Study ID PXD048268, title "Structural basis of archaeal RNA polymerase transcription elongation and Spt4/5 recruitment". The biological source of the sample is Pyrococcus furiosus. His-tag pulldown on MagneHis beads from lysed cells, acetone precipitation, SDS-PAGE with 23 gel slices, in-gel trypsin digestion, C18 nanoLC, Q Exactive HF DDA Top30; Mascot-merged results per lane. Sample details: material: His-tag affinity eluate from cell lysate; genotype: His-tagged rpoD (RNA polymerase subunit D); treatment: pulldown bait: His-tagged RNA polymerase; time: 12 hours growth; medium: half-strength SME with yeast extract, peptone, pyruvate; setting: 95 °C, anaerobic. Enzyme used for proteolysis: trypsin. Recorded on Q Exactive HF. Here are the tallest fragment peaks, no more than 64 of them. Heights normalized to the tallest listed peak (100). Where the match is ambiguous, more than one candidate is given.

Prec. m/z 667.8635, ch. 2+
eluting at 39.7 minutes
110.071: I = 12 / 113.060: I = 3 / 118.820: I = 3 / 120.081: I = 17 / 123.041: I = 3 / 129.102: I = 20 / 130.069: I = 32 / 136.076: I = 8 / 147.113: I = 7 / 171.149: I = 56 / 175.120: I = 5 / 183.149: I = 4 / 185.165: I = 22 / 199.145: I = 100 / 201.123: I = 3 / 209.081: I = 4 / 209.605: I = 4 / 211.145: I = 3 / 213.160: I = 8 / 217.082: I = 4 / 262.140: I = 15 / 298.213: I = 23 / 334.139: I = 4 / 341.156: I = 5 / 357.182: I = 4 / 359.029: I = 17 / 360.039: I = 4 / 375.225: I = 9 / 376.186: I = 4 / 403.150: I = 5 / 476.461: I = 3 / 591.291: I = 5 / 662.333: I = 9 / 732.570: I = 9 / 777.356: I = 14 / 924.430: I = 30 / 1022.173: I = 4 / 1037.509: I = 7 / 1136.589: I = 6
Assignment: VVVIFDASEIDK
Reliability: very high
PTMs: none; Calculated monoisotopic mass: 1333.7129 Da; Precursor mass error: -0.4 ppm; Cleavages seen: 9 of 11; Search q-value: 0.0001; Species: Pyrococcus furiosus; Stretches of unproven order: S8-E9
Ions assigned:
110.071: I = 12 none / 113.060: I = 3 none / 118.820: I = 3 none / 120.081: I = 17 Imm-F / 123.041: I = 3 none / 129.102: I = 20 y1-H2O / 130.069: I = 32 none / 136.076: I = 8 none / 147.113: I = 7 y1 / 171.149: I = 56 a2 / 175.120: I = 5 none / 183.149: I = 4 none / 185.165: I = 22 VI-CO internal / 199.145: I = 100 b2 / 201.123: I = 3 none / 209.081: I = 4 none / 209.605: I = 4 none / 211.145: I = 3 none / 213.160: I = 8 VI internal / 217.082: I = 4 SE internal / 262.140: I = 15 y2 / 298.213: I = 23 b3 / 334.139: I = 4 FDA internal / 341.156: I = 5 none / 357.182: I = 4 none / 359.029: I = 17 none / 360.039: I = 4 none / 375.225: I = 9 y3 / 376.186: I = 4 IFD internal / 403.150: I = 5 none / 476.461: I = 3 none / 591.291: I = 5 y5 / 662.333: I = 9 y6 / 732.570: I = 9 none / 777.356: I = 14 y7 / 924.430: I = 30 y8 / 1022.173: I = 4 none / 1037.509: I = 7 y9 / 1136.589: I = 6 y10